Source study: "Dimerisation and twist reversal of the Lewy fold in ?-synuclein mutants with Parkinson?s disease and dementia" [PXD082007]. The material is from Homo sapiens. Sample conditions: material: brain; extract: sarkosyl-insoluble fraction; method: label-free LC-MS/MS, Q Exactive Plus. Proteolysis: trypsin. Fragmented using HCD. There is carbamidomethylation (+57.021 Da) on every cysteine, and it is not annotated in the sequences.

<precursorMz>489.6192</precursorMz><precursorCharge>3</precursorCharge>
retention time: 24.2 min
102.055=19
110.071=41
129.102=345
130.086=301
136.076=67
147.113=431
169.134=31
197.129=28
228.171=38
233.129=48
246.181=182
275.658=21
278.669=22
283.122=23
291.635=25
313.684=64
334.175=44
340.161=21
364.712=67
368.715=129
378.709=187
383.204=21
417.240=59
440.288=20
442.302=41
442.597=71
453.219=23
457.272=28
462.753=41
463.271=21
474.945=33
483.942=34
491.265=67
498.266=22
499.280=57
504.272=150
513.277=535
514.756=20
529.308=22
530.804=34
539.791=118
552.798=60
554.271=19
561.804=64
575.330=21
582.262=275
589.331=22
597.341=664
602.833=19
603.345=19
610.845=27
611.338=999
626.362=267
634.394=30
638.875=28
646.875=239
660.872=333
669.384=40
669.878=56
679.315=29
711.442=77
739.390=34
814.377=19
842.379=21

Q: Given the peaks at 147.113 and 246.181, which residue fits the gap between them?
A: Here the gap is 99.068, a match for valine (V) with its residue mass of 99.068.

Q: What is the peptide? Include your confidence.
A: SGVRRAEPATPVVK - 0.99

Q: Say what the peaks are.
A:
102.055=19 imm(E)
110.071=41 ?
129.102=345 y1-H2O
130.086=301 y1-NH3
136.076=67 ?
147.113=431 y1
169.134=31 internal PV-CO
197.129=28 internal PV
228.171=38 y2-H2O
233.129=48 ?
246.181=182 y2
275.658=21 ?
278.669=22 b5^2
283.122=23 ?
291.635=25 ?
313.684=64 ?
334.175=44 ?
340.161=21 ?
364.712=67 ?
368.715=129 ?
378.709=187 b7^2
383.204=21 b4-NH3
417.240=59 ?
440.288=20 ?
442.302=41 y4
442.597=71 ?
453.219=23 ?
457.272=28 ?
462.753=41 b9^2
463.271=21 ?
474.945=33 ?
483.942=34 p-NH3^3
491.265=67 ?
498.266=22 ?
499.280=57 ?
504.272=150 b10-H2O^2
513.277=535 b10^2
514.756=20 ?
529.308=22 ?
530.804=34 ?
539.791=118 ?
552.798=60 b11-H2O^2
554.271=19 ?
561.804=64 b11^2
575.330=21 ?
582.262=275 ?
589.331=22 ?
597.341=664 ?
602.833=19 ?
603.345=19 ?
610.845=27 ?
611.338=999 b12^2
626.362=267 ?
634.394=30 ?
638.875=28 ?
646.875=239 ?
660.872=333 b13^2
669.384=40 ?
669.878=56 ?
679.315=29 ?
711.442=77 y7
739.390=34 b7-NH3
814.377=19 ?
842.379=21 ?

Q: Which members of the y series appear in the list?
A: y1, y2, y4 and y7.

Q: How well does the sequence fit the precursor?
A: The expected m/z is 489.6194, making the error -0.5 ppm.

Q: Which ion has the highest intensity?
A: Peak m/z 611.338 -> b12^2: the first 12 residues (SGVRRAEPATPV), charge 2+.

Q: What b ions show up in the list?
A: b5, b7, b9, b10, b11, b12 and b13.